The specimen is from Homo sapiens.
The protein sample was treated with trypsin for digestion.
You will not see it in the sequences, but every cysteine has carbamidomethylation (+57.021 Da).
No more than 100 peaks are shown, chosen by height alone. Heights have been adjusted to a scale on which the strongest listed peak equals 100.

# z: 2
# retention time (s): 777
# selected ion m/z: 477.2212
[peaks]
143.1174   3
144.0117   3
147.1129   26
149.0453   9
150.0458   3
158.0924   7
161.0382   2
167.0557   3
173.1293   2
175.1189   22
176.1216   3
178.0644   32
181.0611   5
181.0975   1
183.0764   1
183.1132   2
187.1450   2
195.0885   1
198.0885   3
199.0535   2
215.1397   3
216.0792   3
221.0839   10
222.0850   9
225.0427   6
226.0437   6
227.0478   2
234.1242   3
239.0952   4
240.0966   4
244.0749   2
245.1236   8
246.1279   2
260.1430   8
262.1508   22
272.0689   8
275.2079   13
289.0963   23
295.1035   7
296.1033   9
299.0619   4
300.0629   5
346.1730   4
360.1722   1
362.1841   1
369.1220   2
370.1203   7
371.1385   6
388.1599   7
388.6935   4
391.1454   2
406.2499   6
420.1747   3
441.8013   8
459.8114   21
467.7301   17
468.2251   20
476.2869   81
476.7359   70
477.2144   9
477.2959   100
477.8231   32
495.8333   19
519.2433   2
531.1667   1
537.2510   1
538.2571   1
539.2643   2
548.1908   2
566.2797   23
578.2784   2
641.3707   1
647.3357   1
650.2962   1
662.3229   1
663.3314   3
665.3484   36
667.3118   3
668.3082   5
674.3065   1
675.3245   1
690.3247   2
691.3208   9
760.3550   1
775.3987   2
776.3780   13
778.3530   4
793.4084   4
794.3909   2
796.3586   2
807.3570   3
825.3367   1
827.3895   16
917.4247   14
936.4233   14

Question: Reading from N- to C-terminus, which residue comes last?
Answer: K, lysine.

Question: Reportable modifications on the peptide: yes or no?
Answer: No, there is none to report.

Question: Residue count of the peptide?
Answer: 7 residues.

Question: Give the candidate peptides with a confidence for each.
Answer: CQVCMKK - confident

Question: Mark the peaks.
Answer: 147.1129: y1 +K, 275.2079: y2 +K, 406.2499: y3 +M, 566.2797: y4 +C, 665.3484: y5 +V, 793.4084: y6 +Q, 289.0963: b2 +CQ, 548.1908: b4 +VC, 776.3780: y6-NH3, 388.6935: y6-NH3++, 272.0689: b2-NH3, 371.1385: b3-NH3, 531.1667: b4-NH3, 360.1722: a3, 391.1454: int. VCM, 420.1747: int. CMK, 519.2433: int. VCMK

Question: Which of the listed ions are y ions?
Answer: y1, y2, y3, y4, y5 and y6.

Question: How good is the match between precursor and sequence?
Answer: -1.5 ppm, based on a calculated m/z of 477.2219.

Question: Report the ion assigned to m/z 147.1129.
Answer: The peak at m/z 147.1129 is y1: the last residue (K), charge 1+.